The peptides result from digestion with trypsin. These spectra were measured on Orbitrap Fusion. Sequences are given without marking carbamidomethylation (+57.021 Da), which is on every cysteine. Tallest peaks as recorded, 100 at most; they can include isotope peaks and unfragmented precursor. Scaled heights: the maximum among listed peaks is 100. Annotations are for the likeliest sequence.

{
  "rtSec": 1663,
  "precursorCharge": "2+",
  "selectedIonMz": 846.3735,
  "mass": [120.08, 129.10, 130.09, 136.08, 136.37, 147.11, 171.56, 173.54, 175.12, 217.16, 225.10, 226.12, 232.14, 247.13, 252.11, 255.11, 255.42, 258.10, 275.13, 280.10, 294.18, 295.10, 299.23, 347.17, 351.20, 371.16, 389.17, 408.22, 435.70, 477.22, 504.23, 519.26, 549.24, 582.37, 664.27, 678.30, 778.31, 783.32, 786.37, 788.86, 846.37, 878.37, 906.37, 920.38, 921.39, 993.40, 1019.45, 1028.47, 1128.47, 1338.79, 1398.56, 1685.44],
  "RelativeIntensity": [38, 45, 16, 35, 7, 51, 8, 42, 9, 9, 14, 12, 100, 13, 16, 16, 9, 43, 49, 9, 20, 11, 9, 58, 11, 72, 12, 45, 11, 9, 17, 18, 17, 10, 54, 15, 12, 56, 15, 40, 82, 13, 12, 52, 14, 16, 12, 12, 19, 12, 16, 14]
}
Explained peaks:
mz,ion
120.08,imm F
129.10,y1-H2O
130.09,y1-NH3
136.08,imm Y
147.11,y1
255.11,b2-NH3
294.18,y2
351.20,y3
408.22,y4
519.26,y5-NH3
549.24,b4
664.27,b5
778.31,b6
786.37,y7
788.86,y13 2+
846.37,prec 2+
878.37,a7
906.37,b7
993.40,b8
1028.47,y9
1398.56,b12
Putative peptide: DRYNDNQSYQGGFK
How sure: very strong, 99%
Also possible: nothing close
Modifications: none | Chemical formula: C72H102N22O26 | Calculated mass: 1690.7336 Da | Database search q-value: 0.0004 | Precursor neutral mass: 1690.732 Da | Residues the ladder does not order: R2-N4, Y9-Q10